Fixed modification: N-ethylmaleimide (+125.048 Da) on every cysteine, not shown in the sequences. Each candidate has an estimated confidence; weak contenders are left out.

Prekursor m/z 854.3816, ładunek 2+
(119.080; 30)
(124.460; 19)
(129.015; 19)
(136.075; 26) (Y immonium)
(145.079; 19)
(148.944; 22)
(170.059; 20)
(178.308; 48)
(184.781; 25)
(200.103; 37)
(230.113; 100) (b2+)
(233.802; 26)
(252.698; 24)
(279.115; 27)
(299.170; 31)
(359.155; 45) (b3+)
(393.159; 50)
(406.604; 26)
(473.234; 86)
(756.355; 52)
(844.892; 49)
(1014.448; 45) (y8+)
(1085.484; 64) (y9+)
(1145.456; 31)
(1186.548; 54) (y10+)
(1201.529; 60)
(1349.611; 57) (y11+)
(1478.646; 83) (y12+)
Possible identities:
1) TQEYTAEEMMALYK - 90%
Molecular formula: C74H114N16O26S2; Matched intensity: 40%; Cleavages seen: 5 of 13; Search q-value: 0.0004; Neutral mass: 1706.749 Da; Stretches of unproven order: T1-Q2, E7-K14

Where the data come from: The study covers Yarrowia lipolytica and Rhodotorula toruloides. Conditions of this sample: strain: IFO0880; material: cells; method: label-free data-dependent acquisition, Orbitrap Fusion Lumos. The proteins had been digested by trypsin. Fragmentation was carried out by HCD.